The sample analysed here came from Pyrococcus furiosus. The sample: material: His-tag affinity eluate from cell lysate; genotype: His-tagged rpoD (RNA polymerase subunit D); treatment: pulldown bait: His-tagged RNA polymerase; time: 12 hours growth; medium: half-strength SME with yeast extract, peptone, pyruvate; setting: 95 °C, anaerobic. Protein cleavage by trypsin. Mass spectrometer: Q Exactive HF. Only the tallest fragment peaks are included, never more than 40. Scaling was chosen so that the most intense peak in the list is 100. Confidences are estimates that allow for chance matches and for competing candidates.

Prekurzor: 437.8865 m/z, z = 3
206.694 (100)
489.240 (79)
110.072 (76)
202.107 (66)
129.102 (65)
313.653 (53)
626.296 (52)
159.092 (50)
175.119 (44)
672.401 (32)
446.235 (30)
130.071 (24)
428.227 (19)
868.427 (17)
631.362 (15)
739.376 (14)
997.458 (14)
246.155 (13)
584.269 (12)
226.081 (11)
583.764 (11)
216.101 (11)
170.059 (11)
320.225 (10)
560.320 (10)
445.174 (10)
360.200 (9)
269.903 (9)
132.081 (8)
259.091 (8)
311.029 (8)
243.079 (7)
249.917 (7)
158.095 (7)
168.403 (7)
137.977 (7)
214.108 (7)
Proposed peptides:
#1 KWEEIHENAR (almost certain)
Elemental formula: C57H86N18O18 | Monoisotopic mass: 1310.6367 Da | Precursor error: +0.7 ppm | Intensity explained: 50% | Bond coverage: 8 of 9 | Taxon: Pyrococcus furiosus | Measured neutral mass: 1310.638 Da | Order not shown by the fragments: K1-W2
Labelled peaks: y4 at 489.24; immonium H at 110.07; y5(2+) at 313.65; y5 at 626.30; immonium W at 159.09; y1 at 175.12; y7 at 868.43; y6 at 739.38; y8 at 997.46; y2 at 246.16; y9-17(2+) iso1 at 584.27; y9-17(2+) at 583.76; int. WEE at 445.17; y3 at 360.20; int. EE at 259.09; b2(2+) at 158.10